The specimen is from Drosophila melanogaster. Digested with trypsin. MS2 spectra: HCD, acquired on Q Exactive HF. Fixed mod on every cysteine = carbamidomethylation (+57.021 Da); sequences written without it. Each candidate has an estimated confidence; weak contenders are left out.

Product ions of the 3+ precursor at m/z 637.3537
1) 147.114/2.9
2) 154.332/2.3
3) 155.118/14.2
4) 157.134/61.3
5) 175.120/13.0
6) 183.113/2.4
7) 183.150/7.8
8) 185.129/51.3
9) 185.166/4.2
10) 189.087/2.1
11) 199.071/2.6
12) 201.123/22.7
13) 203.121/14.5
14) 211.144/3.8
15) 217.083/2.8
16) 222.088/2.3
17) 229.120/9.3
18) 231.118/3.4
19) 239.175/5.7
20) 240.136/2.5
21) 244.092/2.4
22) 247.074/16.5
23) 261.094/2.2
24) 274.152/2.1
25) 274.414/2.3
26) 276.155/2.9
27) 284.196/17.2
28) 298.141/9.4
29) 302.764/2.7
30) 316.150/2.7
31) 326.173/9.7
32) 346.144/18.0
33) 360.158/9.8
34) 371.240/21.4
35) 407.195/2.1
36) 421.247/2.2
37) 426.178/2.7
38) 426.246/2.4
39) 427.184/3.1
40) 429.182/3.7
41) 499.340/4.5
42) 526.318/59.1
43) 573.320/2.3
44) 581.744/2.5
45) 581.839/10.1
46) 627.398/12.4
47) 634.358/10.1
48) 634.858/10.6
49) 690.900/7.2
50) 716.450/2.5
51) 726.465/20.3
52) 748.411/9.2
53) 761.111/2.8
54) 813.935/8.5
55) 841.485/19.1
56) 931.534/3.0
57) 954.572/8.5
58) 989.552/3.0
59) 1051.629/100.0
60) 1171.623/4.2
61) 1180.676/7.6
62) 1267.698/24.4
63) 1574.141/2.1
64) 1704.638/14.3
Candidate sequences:
1. ALVMDISEPLDVQKPVR, 99%
Mods: none
Elemental formula: C84H144N22O26S
Theoretical neutral mass: 1909.0343 Da
Precursor mass error: +2.6 ppm
Intensity explained: 86%
Bonds covered: 14 of 16
Protein's organism: Drosophila melanogaster
Order not fixed by the main ion series: A1-L2, P15-V16
Identified fragments: 157.134 a2 | 175.120 y1 | 183.113 IS-H2O internal | 183.150 PL-CO internal | 185.129 b2 | 189.087 SE-CO internal | 199.071 SE-H2O internal | 201.123 IS internal | 203.121 VM-CO internal | 211.144 PL internal | 217.083 SE internal | 229.120 DI internal | 231.118 VM internal | 247.074 MD internal | 284.196 b3 | 298.141 DIS-H2O internal | 316.150 DIS internal | 326.173 PLD internal | 346.144 VMD internal | 360.158 MDI internal | 371.240 y3 | 421.247 y7++ | 499.340 y4 | 526.318 y9++ | 581.839 y10-H2O++ | 627.398 y5 | 634.358 y11++ | 634.858 y11++ iso1 | 690.900 y12++ | 726.465 y6 | 748.411 y13++ | 813.935 y14++ | 841.485 y7 | 954.572 y8 | 1051.629 y9 | 1180.676 y10 | 1267.698 y11